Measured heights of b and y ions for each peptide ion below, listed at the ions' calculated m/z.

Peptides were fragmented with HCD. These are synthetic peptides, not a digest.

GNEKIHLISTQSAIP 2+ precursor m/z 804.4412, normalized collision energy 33
116.071/64.6 "y1"
172.072/31.7 "b2"
229.155/36.6 "y2"
301.114/20.7 "b3"
396.722/8.5 "b7++"
429.209/11.0 "b4"
453.264/13.4 "b8++"
496.780/12.2 "b9++"
542.293/21.9 "b5"
547.304/9.8 "b10++"
611.333/53.7 "b11++"
654.849/69.5 "b12++"
679.352/29.3 "b6"
690.367/96.3 "b13++"
746.910/15.9 "b14++"
792.436/51.2 "b7"
905.520/100.0 "b8"
992.552/19.5 "b9"
1093.600/15.9 "b10"
1221.659/17.1 "b11"
1379.728/39.0 "b13"
1492.812/7.3 "b14"

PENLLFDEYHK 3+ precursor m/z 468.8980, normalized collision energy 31
147.113/12.0 "y1"
227.103/17.0 "b2"
284.172/28.0 "y2"
288.642/2.0 "y4++"
341.146/79.0 "b3"
346.156/7.0 "y5++"
419.690/17.0 "y6++"
447.235/20.0 "y3"
454.230/100.0 "b4"
567.314/26.0 "b5"
576.278/25.0 "y4"
589.796/2.0 "y9++"
654.317/1.0 "y10++"
691.305/68.0 "y5"
714.382/1.0 "b6"
829.409/2.0 "b7"
838.373/61.0 "y6"
951.457/8.0 "y7"
1064.541/1.0 "y8"

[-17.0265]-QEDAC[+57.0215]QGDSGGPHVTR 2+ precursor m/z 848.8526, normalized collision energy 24
175.119/22.0 "y1"
276.167/79.0 "y2"
356.109/25.0 "b3"
375.235/33.0 "y3"
427.146/51.0 "b4"
491.739/6.0 "y10++"
555.768/17.0 "y11++"
587.177/33.0 "b5"
609.347/30.0 "y5"
635.783/56.0 "y12++"
666.368/23.0 "y6"
671.302/77.0 "y13++"
715.235/16.0 "b6"
723.390/30.0 "y7"
728.815/19.0 "y14++"
772.257/16.0 "b7"
810.422/77.0 "y8"
925.449/24.0 "y9"
982.470/100.0 "y10"
1110.529/38.0 "y11"
1270.559/16.0 "y12"
1322.470/23.0 "b13"
1421.539/38.0 "b14"
1522.586/11.0 "b15"

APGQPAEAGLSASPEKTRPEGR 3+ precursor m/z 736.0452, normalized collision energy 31
169.097/10.0 "b2"
175.119/2.0 "y1"
226.119/5.0 "b3"
232.140/6.0 "y2"
354.177/35.0 "b4"
422.243/2.0 "y7++"
451.230/1.0 "b5"
458.236/3.0 "y4"
535.291/1.0 "y9++"
578.807/1.0 "y10++"
614.337/3.0 "y5"
651.310/1.0 "b7"
657.842/5.0 "y12++"
714.384/2.0 "y13++"
742.894/12.0 "y14++"
778.413/15.0 "y15++"
842.934/7.0 "y16++"
878.453/7.0 "y17++"
926.979/100.0 "y18++"
991.008/1.0 "y19++"
1019.519/11.0 "y20++"

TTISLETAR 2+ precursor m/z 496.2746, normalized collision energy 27
203.103/54.0 "b2"
246.156/2.0 "y2"
295.169/2.0 "y5++"
316.187/3.0 "b3"
347.204/10.0 "y3"
395.227/12.0 "y7++"
403.219/5.0 "b4"
445.751/2.0 "y8++"
476.246/26.0 "y4"
589.330/27.0 "y5"
676.362/100.0 "y6"
789.446/63.0 "y7"
890.494/3.0 "y8"

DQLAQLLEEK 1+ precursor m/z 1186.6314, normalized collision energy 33
147.113/9.0 "y1"
244.093/100.0 "b2"
276.155/26.0 "y2"
357.177/92.0 "b3"
405.198/23.0 "y3"
428.214/74.0 "b4"
518.282/44.0 "y4"
556.273/43.0 "b5"
631.366/35.0 "y5"
669.357/40.0 "b6"
759.425/7.0 "y6"
782.441/10.0 "b7"
830.462/8.0 "y7"

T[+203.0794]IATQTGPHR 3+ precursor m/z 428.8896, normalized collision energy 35
175.119/26.0 "y1"
312.178/2.0 "y2"
348.183/1.0 "y6++"
398.707/4.0 "y7++"
409.231/13.0 "y3"
434.225/1.0 "y8++"
466.252/32.0 "y4"
567.300/41.0 "y5"
695.358/25.0 "y6"
796.406/36.0 "y7"
867.443/100.0 "y8"